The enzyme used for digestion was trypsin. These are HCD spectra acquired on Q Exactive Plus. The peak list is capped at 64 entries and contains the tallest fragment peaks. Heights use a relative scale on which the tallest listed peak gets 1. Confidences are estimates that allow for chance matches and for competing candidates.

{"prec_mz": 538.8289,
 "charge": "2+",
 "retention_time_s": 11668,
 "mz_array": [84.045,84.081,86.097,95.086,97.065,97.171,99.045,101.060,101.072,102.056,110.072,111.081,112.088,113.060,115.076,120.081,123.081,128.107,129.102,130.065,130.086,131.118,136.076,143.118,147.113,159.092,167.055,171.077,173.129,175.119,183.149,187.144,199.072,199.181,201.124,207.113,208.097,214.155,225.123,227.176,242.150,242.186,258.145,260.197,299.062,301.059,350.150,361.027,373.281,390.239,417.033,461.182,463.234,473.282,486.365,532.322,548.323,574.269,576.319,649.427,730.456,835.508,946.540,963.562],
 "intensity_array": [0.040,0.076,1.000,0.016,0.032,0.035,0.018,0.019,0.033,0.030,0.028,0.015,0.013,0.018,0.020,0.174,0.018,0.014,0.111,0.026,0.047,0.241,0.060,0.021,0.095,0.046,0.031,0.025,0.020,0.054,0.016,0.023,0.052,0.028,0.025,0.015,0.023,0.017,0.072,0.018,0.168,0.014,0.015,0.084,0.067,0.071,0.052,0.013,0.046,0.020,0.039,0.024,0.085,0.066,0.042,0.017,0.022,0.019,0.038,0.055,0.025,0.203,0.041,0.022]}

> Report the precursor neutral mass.
Using (m/z − 1.00728) × 2, the mass is 1075.643 Da.

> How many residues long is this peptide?
Its length is 8 residues.

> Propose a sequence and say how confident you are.
LQWYLILK
Confidence in the match: 0.99

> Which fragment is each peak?
86.10 → imm(L/I)
835.51 → y6
242.15 → b2
129.10 → y1-18
147.11 → y1
463.23 → int(WYL)
260.20 → y2
84.08 → imm(K-17)
225.12 → b2-17
136.08 → imm(Y)
649.43 → y5
350.15 → int(WY)
130.09 → y1-17
159.09 → imm(W)
373.28 → y3
486.37 → y4
946.54 → y7-17
84.05 → imm(Q-17)
576.32 → int(WYLI)
101.07 → imm(Q)
199.18 → int(LI-28)
963.56 → y7
390.24 → int(YLI)
574.27 → b4-17
227.18 → int(LI)
214.16 → a2
242.19 → y2-18

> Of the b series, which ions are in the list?
b2.